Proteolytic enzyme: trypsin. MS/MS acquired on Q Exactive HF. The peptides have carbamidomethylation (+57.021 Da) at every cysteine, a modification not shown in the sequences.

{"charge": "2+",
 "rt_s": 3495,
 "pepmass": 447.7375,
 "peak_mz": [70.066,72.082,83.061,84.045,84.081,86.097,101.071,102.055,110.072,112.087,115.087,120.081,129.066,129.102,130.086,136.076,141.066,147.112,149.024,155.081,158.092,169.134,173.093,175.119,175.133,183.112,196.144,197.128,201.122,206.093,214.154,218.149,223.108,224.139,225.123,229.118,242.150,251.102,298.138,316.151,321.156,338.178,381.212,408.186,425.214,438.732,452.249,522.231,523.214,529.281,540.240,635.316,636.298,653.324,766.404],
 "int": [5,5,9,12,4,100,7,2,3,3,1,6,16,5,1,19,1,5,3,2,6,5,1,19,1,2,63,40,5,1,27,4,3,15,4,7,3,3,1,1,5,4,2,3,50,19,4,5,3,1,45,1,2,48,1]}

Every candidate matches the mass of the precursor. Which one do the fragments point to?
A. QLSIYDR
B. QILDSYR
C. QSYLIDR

The answer is QILDSYR, option B. Matched b and y ions per candidate: 4 for A, 7 for B and 2 for C.

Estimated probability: 99%
Interpreted peaks: 84.045 is imm. Q-NH3 | 86.097 is imm. L/I | 101.071 is a1 | 112.087 is imm. R-NH3 | 136.076 is imm. Y | 158.092 is y1-NH3 | 175.119 is y1 | 201.122 is internal LD-CO | 214.154 is a2 | 223.108 is internal SY-CO | 224.139 is b2-H2O | 225.123 is b2-NH3 | 229.118 is internal LD | 242.150 is b2 | 251.102 is internal SY | 298.138 is internal LDS-H2O | 316.151 is internal LDS | 321.156 is y2-NH3 | 338.178 is y2 | 408.186 is y3-NH3 | 425.214 is y3 | 438.732 is precursor-H2O²⁺ | 452.249 is b4-H2O | 522.231 is y4-H2O | 523.214 is y4-NH3 | 540.240 is y4 | 635.316 is y5-H2O | 636.298 is y5-NH3 | 653.324 is y5 | 766.404 is y6